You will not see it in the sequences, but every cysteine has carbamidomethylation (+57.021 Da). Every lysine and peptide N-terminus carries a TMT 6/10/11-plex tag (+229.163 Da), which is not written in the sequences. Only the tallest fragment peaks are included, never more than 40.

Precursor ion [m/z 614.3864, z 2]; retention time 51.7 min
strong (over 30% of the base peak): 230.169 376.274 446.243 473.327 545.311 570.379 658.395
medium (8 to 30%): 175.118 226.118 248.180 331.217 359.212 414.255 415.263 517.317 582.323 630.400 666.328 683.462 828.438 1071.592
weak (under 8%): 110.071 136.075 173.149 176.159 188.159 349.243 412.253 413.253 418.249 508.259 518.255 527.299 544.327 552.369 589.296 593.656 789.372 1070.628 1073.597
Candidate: ESVLPPK
Posterior probability: 99%
Formula: C51[13C]8H100N10[15N]2O15
Intensity explained: 70%
Bonds covered: 6 of 6
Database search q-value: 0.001
Precursor neutral mass: 1226.758 Da
Residues the ladder does not order: none
Peak annotations: 376.274 [y(1)]; 473.327 [y(2)]; 570.379 [y(3)]; 683.462 [y(4)]; 359.212 [b(1)]; 446.243 [b(2)]; 545.311 [b(3)]; 658.395 [b(4)]; 552.369 [y(3)-H2O]; 527.299 [b(3)-H2O]; 331.217 [a(1)]; 418.249 [a(2)]; 517.317 [a(3)]; 630.400 [a(4)]; 230.169 [cleaved tag]

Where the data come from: Derived from Mus musculus. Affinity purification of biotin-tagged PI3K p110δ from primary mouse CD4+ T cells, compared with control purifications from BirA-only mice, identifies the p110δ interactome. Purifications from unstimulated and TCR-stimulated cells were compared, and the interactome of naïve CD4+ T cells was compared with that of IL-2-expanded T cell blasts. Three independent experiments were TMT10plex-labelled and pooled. Conditions of this sample: material: CD4+ T cell blasts; extract: streptavidin affinity purification; mixed: p110δ-AviTag vs control pull-down, unstimulated vs TCR-stimulated. The protein sample was treated with trypsin for digestion. MS instrument: Q Exactive Plus | fragmentation: HCD.